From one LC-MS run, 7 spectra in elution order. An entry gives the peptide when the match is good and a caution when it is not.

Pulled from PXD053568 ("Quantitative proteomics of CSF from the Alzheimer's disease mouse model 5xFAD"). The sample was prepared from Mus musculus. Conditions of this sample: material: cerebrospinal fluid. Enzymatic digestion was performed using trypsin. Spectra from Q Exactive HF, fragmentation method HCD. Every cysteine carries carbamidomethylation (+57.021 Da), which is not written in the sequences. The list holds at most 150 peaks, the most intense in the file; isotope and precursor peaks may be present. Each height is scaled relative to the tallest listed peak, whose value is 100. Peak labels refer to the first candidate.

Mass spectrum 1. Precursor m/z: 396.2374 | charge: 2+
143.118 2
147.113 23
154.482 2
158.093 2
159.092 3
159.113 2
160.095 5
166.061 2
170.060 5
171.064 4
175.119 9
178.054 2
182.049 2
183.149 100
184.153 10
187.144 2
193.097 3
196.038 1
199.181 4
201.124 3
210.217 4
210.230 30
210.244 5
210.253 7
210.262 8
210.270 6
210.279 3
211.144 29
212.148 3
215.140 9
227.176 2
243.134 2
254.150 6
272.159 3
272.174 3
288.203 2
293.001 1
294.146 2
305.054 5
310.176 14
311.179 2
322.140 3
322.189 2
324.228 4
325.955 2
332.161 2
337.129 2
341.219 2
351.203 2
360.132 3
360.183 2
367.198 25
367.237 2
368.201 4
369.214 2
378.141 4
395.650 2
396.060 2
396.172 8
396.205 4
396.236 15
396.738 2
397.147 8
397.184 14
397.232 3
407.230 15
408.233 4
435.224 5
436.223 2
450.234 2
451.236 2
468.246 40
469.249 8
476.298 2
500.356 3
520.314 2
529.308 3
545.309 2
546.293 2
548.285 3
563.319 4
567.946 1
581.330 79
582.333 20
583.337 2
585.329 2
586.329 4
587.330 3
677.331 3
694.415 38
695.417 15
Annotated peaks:
| m/z | ion |
|---|---|
| 147.11 | y1 +K |
| 310.18 | y2 +Y |
| 367.20 | y3 +G |
| 468.25 | y4 +T |
| 581.33 | y5 +I |
| 694.42 | y6 +I |
| 211.14 | b2 +PI |
| 324.23 | b3 +I |
| 450.23 | y4-H2O |
| 563.32 | y5-H2O |
| 183.15 | a2 |
| 396.24 | p²⁺ |
| 187.14 | int. IT-CO |
| 199.18 | int. II-CO |
| 215.14 | int. IT |
| 227.18 | int. II |
| 254.15 | int. ITG-H2O |
| 272.16 | int. ITG |
| 322.14 | int. TGY |
| 435.22 | int. ITGY |
| 184.15 | a2 isotope |
| 212.15 | b2 isotope |
| 311.18 | y2 isotope |
| 368.20 | y3 isotope |
| 396.74 | p²⁺ isotope |
| 469.25 | y4 isotope |
| 582.33 | y5 isotope |
| 583.34 | y5 2nd isotope |
| 695.42 | y6 isotope |
Candidate: PIITGYK
Match probability: 99%
Monoisotopic mass: 790.4589 Da
Mass error: +1.7 ppm
Bonds covered: 6 of 6
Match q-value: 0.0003
Organism: Mus musculus
Order not fixed by the main ion series: none

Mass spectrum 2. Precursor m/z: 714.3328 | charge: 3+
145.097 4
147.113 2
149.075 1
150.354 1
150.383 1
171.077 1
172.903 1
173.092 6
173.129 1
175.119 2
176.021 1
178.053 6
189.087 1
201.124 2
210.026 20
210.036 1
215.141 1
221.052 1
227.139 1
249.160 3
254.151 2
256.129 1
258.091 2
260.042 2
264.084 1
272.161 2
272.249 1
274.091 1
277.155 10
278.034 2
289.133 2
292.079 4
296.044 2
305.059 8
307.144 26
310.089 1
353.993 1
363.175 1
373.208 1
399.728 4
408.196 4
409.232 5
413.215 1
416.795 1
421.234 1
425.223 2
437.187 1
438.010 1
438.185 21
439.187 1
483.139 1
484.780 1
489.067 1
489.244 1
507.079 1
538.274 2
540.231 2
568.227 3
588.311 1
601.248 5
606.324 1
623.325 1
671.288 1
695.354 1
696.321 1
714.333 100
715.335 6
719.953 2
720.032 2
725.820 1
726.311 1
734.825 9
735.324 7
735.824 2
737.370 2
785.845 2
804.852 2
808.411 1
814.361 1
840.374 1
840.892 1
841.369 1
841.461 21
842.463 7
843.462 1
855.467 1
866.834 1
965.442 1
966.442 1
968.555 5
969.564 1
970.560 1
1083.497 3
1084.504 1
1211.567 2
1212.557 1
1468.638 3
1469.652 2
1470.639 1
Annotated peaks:
| m/z | ion |
|---|---|
| 175.12 | y1 +R |
| 409.23 | y3 +PH |
| 538.27 | y4 +E |
| 737.37 | y6 +AQ |
| 808.41 | y7 +A |
| 1083.50 | y9 +GW[+31.9898] |
| 1211.57 | y10 +Q |
| 1468.64 | y12 +PC |
| 734.83 | y12²⁺ |
| 173.09 | b2 +TA |
| 272.16 | b3 +V |
| 373.21 | b4 +T |
| 725.82 | y12-H2O²⁺ |
| 726.31 | y12-NH3²⁺ |
| 804.85 | y14-H2O²⁺ |
| 840.37 | y15-H2O²⁺ |
| 254.15 | b3-H2O |
| 145.10 | a2 |
| 714.33 | p³⁺ |
| 735.32 | y12²⁺ isotope |
| 735.82 | y12²⁺ 2nd isotope |
| 1084.50 | y9 isotope |
| 1469.65 | y12 isotope |
Candidate: TAVTAAGTPCQGW[+31.9898]AAQEPHR
Match probability: 85%
Monoisotopic mass: 2139.9756 Da
Mass error: +0.5 ppm
Bonds covered: 11 of 19
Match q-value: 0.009
Organism: Mus musculus
Order not fixed by the main ion series: T1-A2, A5-T8, P9-C10, G12-W13, A15-Q16, P18-H19

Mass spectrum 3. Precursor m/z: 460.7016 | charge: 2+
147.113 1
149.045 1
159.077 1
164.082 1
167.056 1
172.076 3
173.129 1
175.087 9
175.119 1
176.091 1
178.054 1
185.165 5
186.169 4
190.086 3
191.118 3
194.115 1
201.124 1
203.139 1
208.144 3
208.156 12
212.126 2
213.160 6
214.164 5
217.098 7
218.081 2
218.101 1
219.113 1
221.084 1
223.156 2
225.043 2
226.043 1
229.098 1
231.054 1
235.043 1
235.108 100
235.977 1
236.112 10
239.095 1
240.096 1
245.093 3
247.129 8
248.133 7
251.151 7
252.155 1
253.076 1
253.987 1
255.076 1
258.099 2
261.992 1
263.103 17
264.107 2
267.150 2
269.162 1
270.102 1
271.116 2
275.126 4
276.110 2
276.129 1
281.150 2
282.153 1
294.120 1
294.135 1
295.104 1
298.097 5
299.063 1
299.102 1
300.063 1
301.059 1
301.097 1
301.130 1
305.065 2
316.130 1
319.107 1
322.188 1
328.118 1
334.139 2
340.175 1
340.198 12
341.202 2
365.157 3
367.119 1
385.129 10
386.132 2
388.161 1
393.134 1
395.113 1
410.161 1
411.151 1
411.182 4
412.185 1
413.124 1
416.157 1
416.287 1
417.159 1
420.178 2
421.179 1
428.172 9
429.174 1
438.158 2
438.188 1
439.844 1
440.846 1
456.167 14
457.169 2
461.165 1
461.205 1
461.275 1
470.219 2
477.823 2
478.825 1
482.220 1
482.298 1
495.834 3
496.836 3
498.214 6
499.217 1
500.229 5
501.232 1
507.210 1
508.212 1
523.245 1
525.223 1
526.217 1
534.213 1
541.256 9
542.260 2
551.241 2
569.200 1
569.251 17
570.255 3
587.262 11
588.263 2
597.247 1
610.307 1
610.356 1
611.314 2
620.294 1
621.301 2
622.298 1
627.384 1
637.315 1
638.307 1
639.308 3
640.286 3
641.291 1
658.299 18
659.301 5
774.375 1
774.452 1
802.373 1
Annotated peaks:
| m/z | ion |
|---|---|
| 203.14 | y2 +LA |
| 340.20 | y3 +H |
| 500.23 | y4 +C |
| 587.26 | y5 +S |
| 294.14 | y5²⁺ |
| 658.30 | y6 +A |
| 263.10 | b2 +DF |
| 334.14 | b3 +A |
| 322.19 | y3-H2O |
| 482.22 | y4-H2O |
| 569.25 | y5-H2O |
| 640.29 | y6-H2O |
| 245.09 | b2-H2O |
| 316.13 | b3-H2O |
| 235.11 | a2 |
| 159.08 | int. AS |
| 191.12 | int. FA-CO |
| 219.11 | int. FA |
| 223.16 | int. HL-CO |
| 251.15 | int. HL |
| 270.10 | int. CH-CO |
| 298.10 | int. CH |
| 301.10 | int. ASC-H2O |
| 319.11 | int. ASC |
| 367.12 | int. SCH-H2O |
| 385.13 | int. SCH |
| 411.18 | int. CHL |
| 456.17 | int. ASCH |
| 498.21 | int. SCHL |
| 236.11 | a2 isotope |
| 252.16 | int. HL isotope |
| 264.11 | b2 isotope |
| 299.10 | int. CH isotope |
| 341.20 | y3 isotope |
| 386.13 | int. SCH isotope |
| 412.19 | int. CHL isotope |
| 457.17 | int. ASCH isotope |
| 499.22 | int. SCHL isotope |
| 501.23 | y4 isotope |
| 570.26 | y5-H2O isotope |
| 588.26 | y5 isotope |
| 641.29 | y6-H2O isotope |
| 659.30 | y6 isotope |
Candidate: DFASCHLA
Match probability: 98%
Monoisotopic mass: 919.3858 Da
Mass error: +3.1 ppm
Bonds covered: 5 of 7
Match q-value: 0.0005
Order not fixed by the main ion series: D1-F2, L7-A8

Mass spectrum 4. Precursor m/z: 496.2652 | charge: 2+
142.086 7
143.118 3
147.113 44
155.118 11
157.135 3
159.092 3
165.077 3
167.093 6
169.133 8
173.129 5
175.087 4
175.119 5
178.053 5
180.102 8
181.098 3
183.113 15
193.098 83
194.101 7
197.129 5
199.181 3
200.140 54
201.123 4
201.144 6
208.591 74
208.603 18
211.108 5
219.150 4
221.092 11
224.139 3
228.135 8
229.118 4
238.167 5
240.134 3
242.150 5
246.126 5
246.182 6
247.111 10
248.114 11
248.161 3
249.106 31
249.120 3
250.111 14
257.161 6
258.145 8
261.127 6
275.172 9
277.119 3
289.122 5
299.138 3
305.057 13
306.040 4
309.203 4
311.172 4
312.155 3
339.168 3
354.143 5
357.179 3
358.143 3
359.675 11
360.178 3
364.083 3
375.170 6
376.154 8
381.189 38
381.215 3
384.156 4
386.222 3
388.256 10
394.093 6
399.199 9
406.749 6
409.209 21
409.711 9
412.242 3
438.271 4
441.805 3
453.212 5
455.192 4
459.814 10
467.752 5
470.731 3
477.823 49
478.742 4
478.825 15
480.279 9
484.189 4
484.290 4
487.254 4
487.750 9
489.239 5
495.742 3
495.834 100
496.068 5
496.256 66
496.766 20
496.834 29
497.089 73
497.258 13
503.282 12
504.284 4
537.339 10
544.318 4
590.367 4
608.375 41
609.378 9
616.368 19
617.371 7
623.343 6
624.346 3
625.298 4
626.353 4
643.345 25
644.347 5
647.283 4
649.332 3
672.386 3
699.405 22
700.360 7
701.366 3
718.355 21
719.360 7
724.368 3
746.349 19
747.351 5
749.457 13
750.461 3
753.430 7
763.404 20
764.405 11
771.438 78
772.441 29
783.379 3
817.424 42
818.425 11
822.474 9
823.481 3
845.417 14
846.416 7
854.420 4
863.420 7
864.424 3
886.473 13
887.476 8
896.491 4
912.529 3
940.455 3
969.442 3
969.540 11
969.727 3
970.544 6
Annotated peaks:
| m/z | ion |
|---|---|
| 147.11 | y1 +K |
| 275.17 | y2 +Q |
| 388.26 | y3 +I |
| 503.28 | y4 +D |
| 616.37 | y5 +I |
| 763.40 | y6 +M[+15.9949] |
| 229.12 | b2 +N[+0.9840]L |
| 376.15 | b3 +M[+15.9949] |
| 489.24 | b4 +I |
| 257.16 | y2-H2O |
| 258.15 | y2-NH3 |
| 699.41 | y6-CH4SO |
| 211.11 | b2-H2O |
| 312.16 | b3-CH4SO |
| 358.14 | b3-H2O |
| 201.12 | a2 |
| 487.25 | p-H2O²⁺ |
| 487.75 | p-NH3²⁺ |
| 504.28 | y4 isotope |
| 617.37 | y5 isotope |
| 764.41 | y6 isotope |
Candidate: N[+0.9840]LM[+15.9949]IDIQK
Match probability: 55%
Competing matches: NLM[+15.9949]IDIQK via the M+1 peak, probability 10%
Deamidation and a 13C precursor both add about 1 Da.

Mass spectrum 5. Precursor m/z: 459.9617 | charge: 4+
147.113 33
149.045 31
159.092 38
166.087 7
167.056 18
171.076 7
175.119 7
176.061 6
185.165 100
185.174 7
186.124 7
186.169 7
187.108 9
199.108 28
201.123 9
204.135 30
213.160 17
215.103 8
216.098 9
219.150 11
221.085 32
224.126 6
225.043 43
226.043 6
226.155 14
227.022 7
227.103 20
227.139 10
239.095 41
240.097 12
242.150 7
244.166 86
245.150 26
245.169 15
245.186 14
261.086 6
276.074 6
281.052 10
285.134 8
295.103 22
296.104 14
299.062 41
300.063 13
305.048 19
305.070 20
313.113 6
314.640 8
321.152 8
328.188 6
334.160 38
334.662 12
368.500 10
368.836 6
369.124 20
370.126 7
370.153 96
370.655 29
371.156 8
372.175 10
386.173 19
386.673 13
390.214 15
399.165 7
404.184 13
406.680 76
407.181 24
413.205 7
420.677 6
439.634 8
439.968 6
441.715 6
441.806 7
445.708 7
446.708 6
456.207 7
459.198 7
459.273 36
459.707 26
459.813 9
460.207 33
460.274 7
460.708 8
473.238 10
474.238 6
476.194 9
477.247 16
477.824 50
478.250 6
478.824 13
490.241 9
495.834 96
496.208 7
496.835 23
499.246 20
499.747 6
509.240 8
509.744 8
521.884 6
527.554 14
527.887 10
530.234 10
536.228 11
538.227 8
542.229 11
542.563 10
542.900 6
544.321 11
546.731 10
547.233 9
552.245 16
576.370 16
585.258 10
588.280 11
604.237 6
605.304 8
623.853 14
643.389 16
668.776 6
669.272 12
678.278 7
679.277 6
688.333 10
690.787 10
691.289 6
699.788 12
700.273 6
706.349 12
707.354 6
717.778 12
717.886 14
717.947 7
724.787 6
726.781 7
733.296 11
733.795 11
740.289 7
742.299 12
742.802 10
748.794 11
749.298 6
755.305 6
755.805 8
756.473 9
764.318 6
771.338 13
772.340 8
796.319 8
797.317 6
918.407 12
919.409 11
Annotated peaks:
| m/z | ion |
|---|---|
| 147.11 | y1 +K |
| 204.14 | y2 +G |
| 390.21 | y3 +W |
| 477.25 | y4 +S |
| 605.30 | y5 +Q |
| 706.35 | y6 +T |
| 499.25 | y9²⁺ +PGH |
| 699.79 | y12²⁺ +FD[+37.9469]T |
| 764.32 | y13²⁺ +E |
| 542.23 | y14³⁺ +P |
| 213.16 | b2 +VI |
| 186.12 | y2-H2O |
| 187.11 | y2-NH3 |
| 588.28 | y5-NH3 |
| 413.21 | y7-H2O²⁺ |
| 441.72 | y8-H2O²⁺ |
| 490.24 | y9-H2O²⁺ |
| 690.79 | y12-H2O²⁺ |
| 755.31 | y13-H2O²⁺ |
| 755.81 | y13-NH3²⁺ |
| 185.17 | a2 |
| 459.20 | int. QSWG |
| 159.09 | Imm-W |
| 186.17 | a2 isotope |
| 478.25 | y4 isotope |
| 499.75 | y9²⁺ isotope |
| 542.56 | y14³⁺ isotope |
| 542.90 | y14³⁺ 2nd isotope |
| 691.29 | y12-H2O²⁺ isotope |
| 707.35 | y6 isotope |
Candidate: VIPEFDTPGHTQSWGK with a calcium ion in place of two protons (+37.947 Da) (unlocalised)
Match probability: 90%
Organism: Mus musculus

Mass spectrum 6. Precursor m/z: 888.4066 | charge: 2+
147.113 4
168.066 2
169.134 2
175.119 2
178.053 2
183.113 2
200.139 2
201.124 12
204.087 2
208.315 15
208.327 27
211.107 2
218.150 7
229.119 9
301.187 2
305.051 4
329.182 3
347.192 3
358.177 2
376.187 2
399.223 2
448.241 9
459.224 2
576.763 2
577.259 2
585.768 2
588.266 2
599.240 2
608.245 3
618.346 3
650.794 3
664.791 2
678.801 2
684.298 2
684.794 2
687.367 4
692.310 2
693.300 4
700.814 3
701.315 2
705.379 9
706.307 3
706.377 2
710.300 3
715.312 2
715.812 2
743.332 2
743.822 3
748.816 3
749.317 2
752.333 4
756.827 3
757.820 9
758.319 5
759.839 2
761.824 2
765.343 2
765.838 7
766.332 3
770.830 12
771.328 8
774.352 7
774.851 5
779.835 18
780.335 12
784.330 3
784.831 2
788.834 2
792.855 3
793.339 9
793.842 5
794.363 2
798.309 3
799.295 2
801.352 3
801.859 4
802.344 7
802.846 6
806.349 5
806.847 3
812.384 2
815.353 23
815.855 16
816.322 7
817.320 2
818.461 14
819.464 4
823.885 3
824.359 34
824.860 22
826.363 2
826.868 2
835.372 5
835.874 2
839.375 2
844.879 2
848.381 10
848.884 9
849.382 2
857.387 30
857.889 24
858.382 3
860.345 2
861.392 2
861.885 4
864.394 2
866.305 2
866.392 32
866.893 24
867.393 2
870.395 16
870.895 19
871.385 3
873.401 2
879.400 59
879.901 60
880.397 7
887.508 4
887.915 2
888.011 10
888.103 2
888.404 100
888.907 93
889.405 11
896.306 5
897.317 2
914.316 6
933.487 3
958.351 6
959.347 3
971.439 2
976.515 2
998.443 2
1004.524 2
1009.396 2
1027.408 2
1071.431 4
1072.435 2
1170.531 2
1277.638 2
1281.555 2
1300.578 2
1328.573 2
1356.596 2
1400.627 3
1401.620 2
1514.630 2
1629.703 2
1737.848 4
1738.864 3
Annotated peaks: none made
Candidate: no reliable match

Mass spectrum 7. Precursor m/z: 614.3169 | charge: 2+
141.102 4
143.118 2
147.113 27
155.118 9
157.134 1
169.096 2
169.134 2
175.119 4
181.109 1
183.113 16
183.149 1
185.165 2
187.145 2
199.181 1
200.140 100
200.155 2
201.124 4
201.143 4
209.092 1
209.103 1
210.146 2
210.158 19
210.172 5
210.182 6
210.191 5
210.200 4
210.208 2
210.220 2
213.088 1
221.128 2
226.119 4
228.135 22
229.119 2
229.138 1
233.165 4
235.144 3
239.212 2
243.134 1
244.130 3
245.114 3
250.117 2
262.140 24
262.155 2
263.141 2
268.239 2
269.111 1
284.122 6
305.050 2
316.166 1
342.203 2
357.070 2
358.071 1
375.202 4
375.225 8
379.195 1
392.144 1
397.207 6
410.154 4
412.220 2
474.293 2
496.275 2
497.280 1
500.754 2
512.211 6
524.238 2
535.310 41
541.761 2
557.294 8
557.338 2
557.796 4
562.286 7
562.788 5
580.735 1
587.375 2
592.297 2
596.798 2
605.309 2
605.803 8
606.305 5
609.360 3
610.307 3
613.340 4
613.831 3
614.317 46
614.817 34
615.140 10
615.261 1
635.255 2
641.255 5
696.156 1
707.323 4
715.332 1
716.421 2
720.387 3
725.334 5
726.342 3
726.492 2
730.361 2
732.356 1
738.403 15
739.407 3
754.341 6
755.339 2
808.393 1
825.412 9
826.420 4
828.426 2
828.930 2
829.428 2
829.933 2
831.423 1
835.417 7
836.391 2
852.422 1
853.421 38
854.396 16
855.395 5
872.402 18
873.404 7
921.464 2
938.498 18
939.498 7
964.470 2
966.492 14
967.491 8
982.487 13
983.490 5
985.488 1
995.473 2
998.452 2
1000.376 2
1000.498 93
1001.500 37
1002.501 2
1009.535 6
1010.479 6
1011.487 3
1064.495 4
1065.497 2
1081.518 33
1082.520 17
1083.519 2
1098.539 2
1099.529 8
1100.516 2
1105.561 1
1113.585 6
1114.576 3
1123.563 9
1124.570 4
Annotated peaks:
| m/z | ion |
|---|---|
| 147.11 | y1 +K |
| 262.14 | y2 +D |
| 375.23 | y3 +L |
| 474.29 | y4 +V |
| 587.38 | y5 +L |
| 716.42 | y6 +E |
| 1000.50 | y8 +FD[+21.9819] |
| 500.75 | y8²⁺ |
| 1113.59 | y9 +L |
| 557.29 | y9²⁺ |
| 228.14 | b2 +NL |
| 375.20 | b3 +F |
| 512.21 | b4 +D[+21.9819] |
| 641.26 | b5 +E |
| 754.34 | b6 +L |
| 966.49 | b8 +VL |
| 1081.52 | b9 +D |
| 244.13 | y2-H2O |
| 245.11 | y2-NH3 |
| 835.42 | y7-H2O |
| 982.49 | y8-H2O |
| 1064.50 | b9-NH3 |
| 200.14 | a2 |
| 726.34 | a6 |
| 938.50 | a8 |
| 605.31 | p-H2O²⁺ |
| 605.80 | p-NH3²⁺ |
| 614.32 | p²⁺ |
| 201.12 | int. LD-CO |
| 229.12 | int. LD |
| 243.13 | int. EL |
| 342.20 | int. ELV |
| 201.14 | a2 isotope |
| 229.14 | b2 isotope |
| 263.14 | y2 isotope |
| 557.80 | y9²⁺ isotope |
| 606.31 | p-NH3²⁺ isotope |
| 614.82 | p²⁺ isotope |
| 755.34 | b6 isotope |
| 939.50 | a8 isotope |
| 967.49 | b8 isotope |
| 983.49 | y8-H2O isotope |
| 1001.50 | y8 isotope |
| 1002.50 | y8 2nd isotope |
| 1065.50 | b9-NH3 isotope |
| 1082.52 | b9 isotope |
| 1083.52 | b9 2nd isotope |
Candidate: NLFDELVLDK + a sodium ion in place of a proton (+21.982 Da) (site open)
Match probability: 90%
Organism: Mus musculus